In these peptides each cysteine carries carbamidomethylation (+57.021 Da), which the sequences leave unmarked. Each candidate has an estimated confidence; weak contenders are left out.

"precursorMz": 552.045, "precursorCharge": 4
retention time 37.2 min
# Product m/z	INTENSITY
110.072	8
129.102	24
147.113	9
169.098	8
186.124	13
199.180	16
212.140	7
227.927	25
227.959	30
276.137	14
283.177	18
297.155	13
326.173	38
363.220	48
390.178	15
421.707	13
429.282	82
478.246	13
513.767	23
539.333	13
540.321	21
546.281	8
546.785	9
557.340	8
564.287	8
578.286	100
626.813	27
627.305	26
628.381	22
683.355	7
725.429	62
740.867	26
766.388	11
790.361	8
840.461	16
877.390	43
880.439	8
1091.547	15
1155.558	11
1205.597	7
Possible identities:
1. M(ox)KNPFAHLAEPLDPAQPGKK (99%)
PTMs: oxidation on M1
Elemental formula: C99H157N27O28S
Explained intensity: 75%
Bonds covered: 13 of 19
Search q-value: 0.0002
Protein match: Cytoplasmic aconitate hydratase (Aco1, G5C354)
Position in protein: 1-20
Precursor neutral mass: 2204.151 Da
Residues the ladder does not order: M1-K2, P4-H7, P17-K19
Peaks accounted for: 147.113 [y1], 429.282 [y4], 557.340 [y5], 628.381 [y6], 725.429 [y7], 363.220 [y7²⁺], 840.461 [y8], 276.137 [b2], 390.178 [b3], 421.707 [b7²⁺], 478.246 [b8²⁺], 513.767 [b9²⁺], 1155.558 [b10], 578.286 [b10²⁺], 626.813 [b11²⁺], 683.355 [b12²⁺], 740.867 [b13²⁺], 129.102 [y1-H2O], 540.321 [y5-NH3], 212.140 [b2-CH4SO], 880.439 [b16-NH3²⁺], 169.098 [internal PA], 186.124 [internal GK], 283.177 [internal PGK], 297.155 [internal PAQ], 326.173 [internal PLD], 110.072 [imm H]

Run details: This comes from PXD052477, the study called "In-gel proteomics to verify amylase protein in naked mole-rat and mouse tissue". Species in the dataset: Mus musculus and Heterocephalus glaber. Sample details: extract: in-gel tryptic digest. The protease here was trypsin. Acquisition details: instrument Orbitrap Exploris 480, fragmentation HCD.